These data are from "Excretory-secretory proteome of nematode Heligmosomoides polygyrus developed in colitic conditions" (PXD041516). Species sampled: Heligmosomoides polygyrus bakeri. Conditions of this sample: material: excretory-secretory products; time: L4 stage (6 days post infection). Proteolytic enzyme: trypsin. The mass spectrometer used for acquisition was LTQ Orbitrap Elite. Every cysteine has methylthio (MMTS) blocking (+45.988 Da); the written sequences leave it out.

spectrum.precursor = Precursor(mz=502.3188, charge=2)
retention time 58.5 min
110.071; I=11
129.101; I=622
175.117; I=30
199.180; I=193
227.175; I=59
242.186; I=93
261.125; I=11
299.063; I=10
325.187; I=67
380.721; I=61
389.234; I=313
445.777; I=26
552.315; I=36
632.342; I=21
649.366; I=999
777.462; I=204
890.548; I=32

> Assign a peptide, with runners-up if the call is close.
LLKPYLTR
Est. probability: 99%

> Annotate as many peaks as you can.
y5 649.366 | y6(2+) 389.234 | y6 777.462 | a2 199.180 | int LK 242.186 | y5(2+) 325.187 | y6-NH3(2+) 380.721 | b2 227.175 | y4 552.315 | y7 890.548 | y1 175.117 | y7(2+) 445.777 | y5-NH3 632.342 | int PY 261.125

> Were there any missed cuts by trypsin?
None.